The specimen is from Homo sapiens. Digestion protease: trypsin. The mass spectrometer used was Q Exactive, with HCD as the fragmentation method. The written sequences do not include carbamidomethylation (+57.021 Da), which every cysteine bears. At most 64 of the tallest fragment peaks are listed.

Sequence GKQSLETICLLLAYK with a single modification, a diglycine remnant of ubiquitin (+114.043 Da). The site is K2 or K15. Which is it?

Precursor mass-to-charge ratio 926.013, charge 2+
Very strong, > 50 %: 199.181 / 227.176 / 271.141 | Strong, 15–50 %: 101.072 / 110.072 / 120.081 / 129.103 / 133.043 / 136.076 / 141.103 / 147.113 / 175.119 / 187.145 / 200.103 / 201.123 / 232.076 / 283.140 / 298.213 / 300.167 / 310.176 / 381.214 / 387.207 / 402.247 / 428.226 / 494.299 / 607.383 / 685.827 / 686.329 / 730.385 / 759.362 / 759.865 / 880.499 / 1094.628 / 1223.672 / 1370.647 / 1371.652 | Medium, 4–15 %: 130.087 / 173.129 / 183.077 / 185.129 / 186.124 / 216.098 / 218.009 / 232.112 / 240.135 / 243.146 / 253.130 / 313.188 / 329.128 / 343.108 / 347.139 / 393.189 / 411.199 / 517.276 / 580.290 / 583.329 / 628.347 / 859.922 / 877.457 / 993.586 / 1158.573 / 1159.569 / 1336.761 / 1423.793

K2 is the modified position, so the peptide reads GK(+114.04)QSLETICLLLAYK. Localization to K2 is in line with b(2) at 300.167, y(2) at 310.176 and y(3) at 381.214; localization to K15 is not.

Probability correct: 90%
Labelled peaks: imm Q 101.072 | y(1)-H2O 129.103 | y(1)-NH3 130.087 | imm C(cam) 133.043 | imm Y 136.076 | y(1) 147.113 | b(2)-NH3 283.140 | int(LLA) 298.213 | b(2) 300.167 | y(2) 310.176 | y(3) 381.214 | int(ICL) 387.207 | b(3)-NH3 411.199 | b(3) 428.226 | y(4) 494.299 | y(5) 607.383 | b(5) 628.347 | y(7) 880.499 | y(8) 993.586 | y(9) 1094.628 | y(10) 1223.672 | y(11) 1336.761 | y(12) 1423.793